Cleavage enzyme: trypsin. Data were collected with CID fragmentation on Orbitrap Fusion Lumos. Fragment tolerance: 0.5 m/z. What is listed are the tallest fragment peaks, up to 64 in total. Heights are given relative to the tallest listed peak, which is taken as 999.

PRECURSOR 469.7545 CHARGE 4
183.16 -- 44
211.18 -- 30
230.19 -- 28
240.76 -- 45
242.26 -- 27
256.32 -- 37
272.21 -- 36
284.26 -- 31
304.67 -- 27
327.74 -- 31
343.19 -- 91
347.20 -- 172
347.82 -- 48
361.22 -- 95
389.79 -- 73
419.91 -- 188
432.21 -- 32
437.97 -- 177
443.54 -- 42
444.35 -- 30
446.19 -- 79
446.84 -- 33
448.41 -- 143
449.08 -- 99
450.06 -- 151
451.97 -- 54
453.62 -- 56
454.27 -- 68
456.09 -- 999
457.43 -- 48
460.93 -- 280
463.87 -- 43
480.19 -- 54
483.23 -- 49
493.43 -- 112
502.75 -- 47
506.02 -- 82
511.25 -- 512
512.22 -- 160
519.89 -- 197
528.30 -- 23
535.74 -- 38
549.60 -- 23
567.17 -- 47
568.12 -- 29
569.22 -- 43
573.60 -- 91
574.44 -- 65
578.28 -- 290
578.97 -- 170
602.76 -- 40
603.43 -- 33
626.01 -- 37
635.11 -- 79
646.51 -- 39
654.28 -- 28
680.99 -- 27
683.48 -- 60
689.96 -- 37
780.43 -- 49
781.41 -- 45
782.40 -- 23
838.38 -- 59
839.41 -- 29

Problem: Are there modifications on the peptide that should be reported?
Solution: Modified: yes (a TMT 6/10/11-plex tag on the N-terminus).

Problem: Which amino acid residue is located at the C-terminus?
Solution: Residue: arginine (R).

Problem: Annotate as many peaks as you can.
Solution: y2 +PR at 272.21, y3 +A at 343.19, y4 +H at 480.19, y5 +S at 567.17, y6 +S at 654.28, y8 +PS at 838.38, y8(2+) at 419.91, y9(2+) +F at 493.43, y11(2+) +GL at 578.28, y13(2+) +PL at 683.48, y13(3+) at 456.09, y15(2+) +GH at 780.43, b3 +(+229.16)-SGH at 511.25, b8(2+) at 519.89, a3 at 483.23, b3 13C at 512.22, y8 13C at 839.41

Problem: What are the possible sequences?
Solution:
1) (+229.16)-SGHPLGLFPSSSHAPR - 0.99

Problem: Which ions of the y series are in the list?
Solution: y2, y3, y4, y5, y6, y8, y9, y11, y13 and y15.

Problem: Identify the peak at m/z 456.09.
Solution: Identity of m/z 456.09: y13(3+) - the last 13 residues (PLGLFPSSSHAPR), charge 3+.